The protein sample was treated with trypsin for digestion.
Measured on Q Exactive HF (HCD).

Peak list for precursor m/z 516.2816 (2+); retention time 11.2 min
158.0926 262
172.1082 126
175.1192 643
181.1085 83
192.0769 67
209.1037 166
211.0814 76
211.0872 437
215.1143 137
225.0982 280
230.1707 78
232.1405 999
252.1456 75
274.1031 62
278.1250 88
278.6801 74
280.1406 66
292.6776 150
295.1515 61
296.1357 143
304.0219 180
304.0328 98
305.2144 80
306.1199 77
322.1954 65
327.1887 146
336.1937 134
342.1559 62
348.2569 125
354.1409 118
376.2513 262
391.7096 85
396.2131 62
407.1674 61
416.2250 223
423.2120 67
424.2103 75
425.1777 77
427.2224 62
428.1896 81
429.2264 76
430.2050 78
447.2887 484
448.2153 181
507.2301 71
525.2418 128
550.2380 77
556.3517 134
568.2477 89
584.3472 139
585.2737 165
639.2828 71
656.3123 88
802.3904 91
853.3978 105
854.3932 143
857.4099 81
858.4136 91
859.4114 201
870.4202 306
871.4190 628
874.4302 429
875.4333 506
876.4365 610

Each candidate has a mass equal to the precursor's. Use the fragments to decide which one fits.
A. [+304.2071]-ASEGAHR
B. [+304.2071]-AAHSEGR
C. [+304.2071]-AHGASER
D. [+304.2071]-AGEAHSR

The answer is B. Tally of matched b and y ions: 4 for A, 10 for B, 4 for C and 4 for D.

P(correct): 99%
Labelled peaks:
- 175.1192: y1
- 232.1405: y2
- 448.2153: y4
- 585.2737: y5
- 656.3123: y6
- 376.2513: b1
- 447.2887: b2
- 584.3472: b3
- 336.1937: b4^2
- 429.2264: b6^2
- 158.0926: y1-NH3
- 215.1143: y2-NH3
- 430.2050: y4-H2O
- 568.2477: y5-NH3
- 639.2828: y6-NH3
- 327.1887: b4-H2O^2
- 391.7096: b5-H2O^2
- 348.2569: a1
- 556.3517: a3
- 274.1031: internal SEG
- 278.1250: internal AHS-H2O
- 296.1357: internal AHS
- 354.1409: internal HSE
- 425.1777: internal AHSE
- 305.2144: intact tag